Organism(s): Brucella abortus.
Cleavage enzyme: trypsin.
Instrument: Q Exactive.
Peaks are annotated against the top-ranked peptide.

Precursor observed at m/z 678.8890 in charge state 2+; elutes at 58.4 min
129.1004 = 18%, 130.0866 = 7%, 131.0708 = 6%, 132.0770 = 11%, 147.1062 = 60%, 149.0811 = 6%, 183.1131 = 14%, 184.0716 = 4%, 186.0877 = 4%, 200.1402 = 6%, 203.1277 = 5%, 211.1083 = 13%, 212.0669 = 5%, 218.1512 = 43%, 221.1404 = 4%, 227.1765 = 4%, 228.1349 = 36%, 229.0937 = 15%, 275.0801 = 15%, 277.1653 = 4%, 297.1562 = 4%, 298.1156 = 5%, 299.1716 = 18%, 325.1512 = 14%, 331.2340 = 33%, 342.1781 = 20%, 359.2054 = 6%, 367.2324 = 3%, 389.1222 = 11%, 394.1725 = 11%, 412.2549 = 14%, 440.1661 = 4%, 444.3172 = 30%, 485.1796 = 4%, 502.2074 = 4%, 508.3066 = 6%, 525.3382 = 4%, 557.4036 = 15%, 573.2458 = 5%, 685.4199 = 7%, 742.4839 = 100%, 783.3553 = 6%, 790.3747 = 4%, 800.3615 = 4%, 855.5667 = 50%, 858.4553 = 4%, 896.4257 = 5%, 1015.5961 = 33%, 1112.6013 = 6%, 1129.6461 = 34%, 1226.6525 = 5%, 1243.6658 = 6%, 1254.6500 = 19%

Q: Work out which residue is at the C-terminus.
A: It is lysine (K).

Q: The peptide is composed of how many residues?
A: Number of residues: 12.

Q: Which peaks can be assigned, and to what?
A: 218.1512 y2 +AK, 331.2340 y3 +L, 444.3172 y4 +L, 557.4036 y5 +I, 742.4839 y7 +GQ, 855.5667 y8 +L, 1015.5961 y9 +C(cam), 508.3066 y9++, 1129.6461 y10 +N, 228.1349 b2 +IN, 342.1781 b3 +N, 502.2074 b4 +C(cam), 800.3615 b7 +LGQ, 130.0866 y1-NH3, 1112.6013 y10-NH3, 1226.6525 y11-NH3, 211.1083 b2-NH3, 325.1512 b3-NH3, 485.1796 b4-NH3, 783.3553 b7-NH3, 896.4257 b8-NH3, 200.1402 a2, 186.0877 int. GQ, 227.1765 int. IL, 229.0937 int. NN, 275.0801 int. NC(cam), 299.1716 int. LGQ, 389.1222 int. NNC(cam), 412.2549 int. LGQI

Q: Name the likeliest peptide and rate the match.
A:
1) INNC(cam)LGQILLAK | secure

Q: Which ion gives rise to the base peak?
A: It is y7 at m/z 742.4839: the last 7 residues (GQILLAK), charge 1+.

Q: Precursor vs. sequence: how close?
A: That is an error of +2.9 ppm, since the calculated m/z is 678.8870.

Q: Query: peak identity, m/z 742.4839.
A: m/z 742.4839 is due to y7, that is, the last 7 residues (GQILLAK), charge 1+.